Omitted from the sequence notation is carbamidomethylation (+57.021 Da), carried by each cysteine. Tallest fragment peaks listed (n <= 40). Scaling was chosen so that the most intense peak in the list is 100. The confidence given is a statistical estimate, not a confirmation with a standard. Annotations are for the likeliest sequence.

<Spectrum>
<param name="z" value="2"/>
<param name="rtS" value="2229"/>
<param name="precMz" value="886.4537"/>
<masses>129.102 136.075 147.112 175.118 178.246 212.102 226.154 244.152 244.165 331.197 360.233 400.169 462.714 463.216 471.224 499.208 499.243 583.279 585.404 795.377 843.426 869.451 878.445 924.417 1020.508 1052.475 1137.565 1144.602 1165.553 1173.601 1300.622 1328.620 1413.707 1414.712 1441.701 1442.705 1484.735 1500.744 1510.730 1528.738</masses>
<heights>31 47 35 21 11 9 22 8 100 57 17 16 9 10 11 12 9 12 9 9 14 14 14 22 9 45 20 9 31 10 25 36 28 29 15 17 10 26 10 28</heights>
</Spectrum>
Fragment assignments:
y1: 147.11
y2: 244.17
y3: 331.20
b6: 795.38
b7: 924.42
b7++: 462.71
b8: 1052.48
b9: 1165.55
b9++: 583.28
b10: 1328.62
b11: 1441.70
b12: 1528.74
y1-H2O: 129.10
y2-H2O: 226.15
b12-H2O: 1510.73
a9: 1137.57
a10: 1300.62
a11: 1413.71
a12: 1500.74
imm. Y: 136.08
b7++ M+1: 463.22
a11 M+1: 1414.71
b11 M+1: 1442.71
Peptide call: RVSW[+31.9898]YAEQLYISPK, probability 65%

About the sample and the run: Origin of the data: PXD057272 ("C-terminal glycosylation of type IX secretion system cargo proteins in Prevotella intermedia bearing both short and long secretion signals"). Taxonomy: Prevotella intermedia ATCC 25611 = DSM 20706. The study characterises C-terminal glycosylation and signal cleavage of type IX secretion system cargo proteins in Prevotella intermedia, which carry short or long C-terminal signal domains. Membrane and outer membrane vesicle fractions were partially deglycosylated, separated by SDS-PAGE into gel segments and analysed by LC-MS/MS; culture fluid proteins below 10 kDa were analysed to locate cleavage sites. The digest was prepared with trypsin. Instrument | Orbitrap Fusion Lumos.